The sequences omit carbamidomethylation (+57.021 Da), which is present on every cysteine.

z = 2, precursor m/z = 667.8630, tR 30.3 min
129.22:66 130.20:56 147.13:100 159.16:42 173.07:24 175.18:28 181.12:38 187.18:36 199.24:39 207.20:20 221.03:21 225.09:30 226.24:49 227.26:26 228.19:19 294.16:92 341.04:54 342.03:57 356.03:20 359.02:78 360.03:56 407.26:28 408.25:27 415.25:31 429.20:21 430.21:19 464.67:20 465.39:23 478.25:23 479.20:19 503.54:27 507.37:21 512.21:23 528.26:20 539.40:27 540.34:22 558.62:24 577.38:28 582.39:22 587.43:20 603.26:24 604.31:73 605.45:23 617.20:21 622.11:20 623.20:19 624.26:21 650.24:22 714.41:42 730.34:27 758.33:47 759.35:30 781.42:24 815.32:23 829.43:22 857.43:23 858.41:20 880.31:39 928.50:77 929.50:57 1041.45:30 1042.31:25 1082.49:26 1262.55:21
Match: LSEGPHHVALFK
Est. probability: 0.99
Precursor mass error: -2.1 ppm
Explained intensity: 33%
Bonds covered: 7 of 11
Precursor neutral mass: 1333.711 Da
Specificity: one end was not made by the enzyme
Assigned peaks:
ion	m/z
y1	147.13
y2	294.16
b9	928.50
b9 isotope	929.50
b7	758.33
y6	714.41
b10	1041.45
y3	407.26
y5	577.38
a7	730.34
y9++	503.54
a2	173.07
b6-H2O	603.26
y4	478.25
b8	857.43
a8	829.43
b8++	429.20
b9++	464.67

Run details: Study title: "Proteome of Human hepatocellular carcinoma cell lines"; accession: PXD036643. The sample derives from Homo sapiens. The sample: run type: fraction series; strain: HCCLM3; material: cultured cells; health: hepatocellular carcinoma; medium: DMEM with 10% fetal bovine serum; extract: whole-cell lysate tryptic peptides, high-pH reversed-phase fractionated; fraction: 5. The proteins were cleaved with trypsin. Instrument: Q Exactive HF, HCD. Low-resolution MS/MS; allow 0.5 m/z on fragment masses.